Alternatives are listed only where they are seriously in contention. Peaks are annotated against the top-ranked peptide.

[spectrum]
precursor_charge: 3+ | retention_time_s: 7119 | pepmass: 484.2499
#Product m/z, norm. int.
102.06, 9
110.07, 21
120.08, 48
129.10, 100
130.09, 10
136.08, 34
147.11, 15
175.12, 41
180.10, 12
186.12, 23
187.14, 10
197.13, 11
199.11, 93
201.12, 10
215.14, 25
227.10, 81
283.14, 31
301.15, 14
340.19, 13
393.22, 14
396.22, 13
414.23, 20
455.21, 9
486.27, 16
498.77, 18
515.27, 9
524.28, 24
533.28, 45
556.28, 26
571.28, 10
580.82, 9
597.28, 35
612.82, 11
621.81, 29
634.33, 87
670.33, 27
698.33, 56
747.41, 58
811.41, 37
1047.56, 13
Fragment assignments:
ion	m/z
a_2	199.11
b_2	227.10
y_6	698.33
imm. F	120.08
y_1	175.12
y_7	811.41
y_5	597.28
y_10++	556.28
int LT	215.14
int GK	186.12
int LDGK	414.23
y_9++	498.77
int DGK	301.15
b_3	340.19
y_11++	612.82
int LT-H2O	197.13
int LT-CO	187.14
imm. E	102.06
b_4	455.21
Likeliest peptide: PELDGKLTGMSFR
P(correct): 0.99
PTMs: none
Chemical formula: C63H103N17O20S
Theoretical neutral mass: 1449.7286 Da
Precursor mass error: -0.5 ppm
Intensity explained: 50%
Measured neutral mass: 1449.728 Da

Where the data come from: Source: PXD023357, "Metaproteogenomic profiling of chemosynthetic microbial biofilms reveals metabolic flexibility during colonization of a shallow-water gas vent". Digestion of the proteins employed trypsin.